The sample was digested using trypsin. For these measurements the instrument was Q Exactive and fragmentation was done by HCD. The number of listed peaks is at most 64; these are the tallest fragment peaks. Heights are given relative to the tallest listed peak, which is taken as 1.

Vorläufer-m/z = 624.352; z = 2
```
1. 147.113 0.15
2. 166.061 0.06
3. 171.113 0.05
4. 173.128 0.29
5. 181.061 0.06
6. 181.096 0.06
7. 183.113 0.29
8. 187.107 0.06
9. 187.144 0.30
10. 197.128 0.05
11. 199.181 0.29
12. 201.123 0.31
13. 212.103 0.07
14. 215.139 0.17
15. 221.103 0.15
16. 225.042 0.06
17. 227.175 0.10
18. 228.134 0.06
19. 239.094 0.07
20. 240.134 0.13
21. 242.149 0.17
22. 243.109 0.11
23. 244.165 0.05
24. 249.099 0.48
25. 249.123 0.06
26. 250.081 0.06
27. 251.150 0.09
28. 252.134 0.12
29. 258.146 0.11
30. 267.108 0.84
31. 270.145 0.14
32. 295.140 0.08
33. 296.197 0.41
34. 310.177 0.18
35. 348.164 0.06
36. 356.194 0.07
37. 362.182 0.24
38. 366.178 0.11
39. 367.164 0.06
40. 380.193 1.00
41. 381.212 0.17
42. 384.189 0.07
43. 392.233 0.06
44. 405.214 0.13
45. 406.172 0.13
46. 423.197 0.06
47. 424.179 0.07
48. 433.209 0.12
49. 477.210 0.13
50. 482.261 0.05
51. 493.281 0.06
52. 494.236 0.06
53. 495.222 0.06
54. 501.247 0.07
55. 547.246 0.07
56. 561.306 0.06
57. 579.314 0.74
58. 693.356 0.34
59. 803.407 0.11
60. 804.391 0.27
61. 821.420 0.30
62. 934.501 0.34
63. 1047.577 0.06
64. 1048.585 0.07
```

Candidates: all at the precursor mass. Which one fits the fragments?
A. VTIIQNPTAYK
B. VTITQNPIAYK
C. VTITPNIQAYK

Answer: A
Number of matched b and y ions: 10 for A, 6 for B and 6 for C.

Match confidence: 0.99
Peak identities:
147.113 → y1
173.128 → a2
183.113 → b2-H2O
201.123 → b2
252.134 → int. PTA-H2O
270.145 → int. PTA
296.197 → b3-H2O
310.177 → y2
356.194 → int. IQN
381.212 → y3
384.189 → int. NPTA
433.209 → int. PTAY
482.261 → y4
561.306 → y5-H2O
579.314 → y5
693.356 → y6
803.407 → y7-H2O
804.391 → y7-NH3
821.420 → y7
934.501 → y8
1047.577 → y9
1048.585 → y9 13C